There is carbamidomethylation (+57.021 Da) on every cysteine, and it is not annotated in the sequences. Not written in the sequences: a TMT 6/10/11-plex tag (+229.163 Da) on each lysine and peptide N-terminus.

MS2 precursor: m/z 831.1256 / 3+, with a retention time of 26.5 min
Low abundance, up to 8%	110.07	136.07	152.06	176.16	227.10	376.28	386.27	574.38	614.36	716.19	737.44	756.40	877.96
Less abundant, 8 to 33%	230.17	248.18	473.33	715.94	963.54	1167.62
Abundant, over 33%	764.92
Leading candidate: RPKEEEWDPEYTPK (confidence 99%)
Mods: only the fixed ones
Calculated monoisotopic mass: 2490.3363 Da
Precursor error: +7.5 ppm
Intensity explained: 79%
Protein match: Bcl-2-associated transcription factor 1 (BCLAF1, Q9NYF8)
Protein positions: 829-842
Order not shown by the fragments: P2-E6, W7-D8, P9-E10
Peak labels:
| m/z | ion |
|---|---|
| 376.28 | y1 |
| 473.33 | y2 |
| 574.38 | y3 |
| 737.44 | y4 |
| 963.54 | y6 |
| 386.27 | b1 |
| 614.36 | b6++ |
| 764.92 | b8++ |
| 877.96 | b10++ |
| 756.40 | b8-NH3++ |
| 227.10 | int(PE) |
| 230.17 | whole tag |

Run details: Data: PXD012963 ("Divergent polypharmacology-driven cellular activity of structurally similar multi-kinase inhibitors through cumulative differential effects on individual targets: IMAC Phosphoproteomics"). Sample from Homo sapiens. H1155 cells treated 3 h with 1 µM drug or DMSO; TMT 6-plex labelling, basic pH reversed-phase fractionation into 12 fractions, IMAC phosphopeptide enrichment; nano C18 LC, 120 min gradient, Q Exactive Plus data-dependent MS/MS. The protease here was trypsin.